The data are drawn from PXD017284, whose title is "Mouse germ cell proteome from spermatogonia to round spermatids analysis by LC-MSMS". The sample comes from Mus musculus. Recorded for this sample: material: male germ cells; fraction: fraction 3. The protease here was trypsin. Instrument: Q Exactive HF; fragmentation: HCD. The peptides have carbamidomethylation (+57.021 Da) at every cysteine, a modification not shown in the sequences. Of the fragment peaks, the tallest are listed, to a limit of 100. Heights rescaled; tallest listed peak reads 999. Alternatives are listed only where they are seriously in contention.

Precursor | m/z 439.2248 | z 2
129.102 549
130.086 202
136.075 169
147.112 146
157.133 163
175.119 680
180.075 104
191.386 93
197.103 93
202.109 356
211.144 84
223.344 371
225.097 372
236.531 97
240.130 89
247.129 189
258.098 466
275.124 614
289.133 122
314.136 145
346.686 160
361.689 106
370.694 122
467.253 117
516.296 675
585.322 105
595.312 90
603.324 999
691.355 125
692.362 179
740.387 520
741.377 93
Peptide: HHSPLMR (0.99)
Theoretical neutral mass: 876.4388 Da
Share of listed intensity explained: 56%
From protein: Cytoplasmic polyadenylation element-binding protein 1 (Cpeb1, P70166)
Organism: Mus musculus
Observed mass: 876.435 Da
Fragment annotation:
* 175.119 = y1
* 197.103 = int HS-CO
* 211.144 = int PL
* 225.097 = int HS
* 247.129 = a2
* 275.124 = b2
* 289.133 = y2-NH3
* 361.689 = y6-H2O++
* 370.694 = y6++
* 516.296 = y4
* 585.322 = y5-H2O
* 603.324 = y5
* 740.387 = y6